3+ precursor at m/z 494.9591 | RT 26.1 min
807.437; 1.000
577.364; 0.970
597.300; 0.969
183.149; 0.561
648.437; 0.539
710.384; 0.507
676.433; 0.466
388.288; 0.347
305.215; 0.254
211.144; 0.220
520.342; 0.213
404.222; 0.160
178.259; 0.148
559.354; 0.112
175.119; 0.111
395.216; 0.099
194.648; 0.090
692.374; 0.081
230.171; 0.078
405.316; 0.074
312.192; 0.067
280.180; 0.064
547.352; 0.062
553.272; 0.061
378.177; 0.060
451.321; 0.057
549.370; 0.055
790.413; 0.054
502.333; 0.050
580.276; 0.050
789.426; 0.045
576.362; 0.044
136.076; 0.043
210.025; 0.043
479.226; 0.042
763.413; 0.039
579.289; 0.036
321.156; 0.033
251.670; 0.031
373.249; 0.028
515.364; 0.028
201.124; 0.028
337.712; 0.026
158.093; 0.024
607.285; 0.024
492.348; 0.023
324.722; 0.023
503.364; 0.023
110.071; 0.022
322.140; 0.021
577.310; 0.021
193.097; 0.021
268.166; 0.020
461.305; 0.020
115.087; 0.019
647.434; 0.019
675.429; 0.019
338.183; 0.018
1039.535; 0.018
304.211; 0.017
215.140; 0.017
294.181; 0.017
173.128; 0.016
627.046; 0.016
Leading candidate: K[+304.2071]SGVPLTTGYR
Match confidence: probable
Runners-up: [+304.2071]-KSGVPLTTGYR [outside chance]
The fragments leave the site open.
Formula: C60[13C]7H112N16[15N]2O19 | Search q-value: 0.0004 | Protein's organism: Mus musculus | Observed mass: 1481.855 Da
What each peak is (best match):
807.437; 1.000 = y7
577.364; 0.970 = b3
597.300; 0.969 = y5
183.149; 0.561 = internal-PL-CO
648.437; 0.539 = a4
710.384; 0.507 = y6
676.433; 0.466 = b4
388.288; 0.347 = ?
305.215; 0.254 = tag ion
211.144; 0.220 = internal-PL
520.342; 0.213 = b2
404.222; 0.160 = y7++
178.259; 0.148 = ?
559.354; 0.112 = b3-H2O
175.119; 0.111 = y1
395.216; 0.099 = y7-H2O++
194.648; 0.090 = ?
692.374; 0.081 = y6-H2O
230.171; 0.078 = ?
405.316; 0.074 = a1
312.192; 0.067 = internal-PLT
280.180; 0.064 = b3-H2O++
547.352; 0.062 = ?
553.272; 0.061 = ?
378.177; 0.060 = y3-NH3
451.321; 0.057 = ?
549.370; 0.055 = a3
790.413; 0.054 = y7-NH3
502.333; 0.050 = b2-H2O
580.276; 0.050 = y5-NH3
789.426; 0.045 = y7-H2O
576.362; 0.044 = ?
136.076; 0.043 = imm(Y)
210.025; 0.043 = ?
479.226; 0.042 = y4-NH3
763.413; 0.039 = ?
579.289; 0.036 = y5-H2O
321.156; 0.033 = y2-NH3
251.670; 0.031 = b2-H2O++
373.249; 0.028 = ?
515.364; 0.028 = ?
201.124; 0.028 = ?
337.712; 0.026 = ?
158.093; 0.024 = y1-NH3
607.285; 0.024 = ?
492.348; 0.023 = a2
324.722; 0.023 = ?
503.364; 0.023 = ?
110.071; 0.022 = ?
322.140; 0.021 = internal-TGY
577.310; 0.021 = ?
193.097; 0.021 = ?
268.166; 0.020 = ?
461.305; 0.020 = ?
115.087; 0.019 = ?
647.434; 0.019 = ?
675.429; 0.019 = ?
338.183; 0.018 = y2
1039.535; 0.018 = ?
304.211; 0.017 = ?
215.140; 0.017 = internal-LT
294.181; 0.017 = internal-PLT-H2O
173.128; 0.016 = ?
627.046; 0.016 = ?

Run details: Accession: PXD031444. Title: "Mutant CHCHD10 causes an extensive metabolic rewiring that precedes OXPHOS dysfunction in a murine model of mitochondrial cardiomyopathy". Organism(s): Mus musculus. The sample: material: heart. Enzyme used for proteolysis: trypsin. Measured on Orbitrap Fusion Lumos (HCD).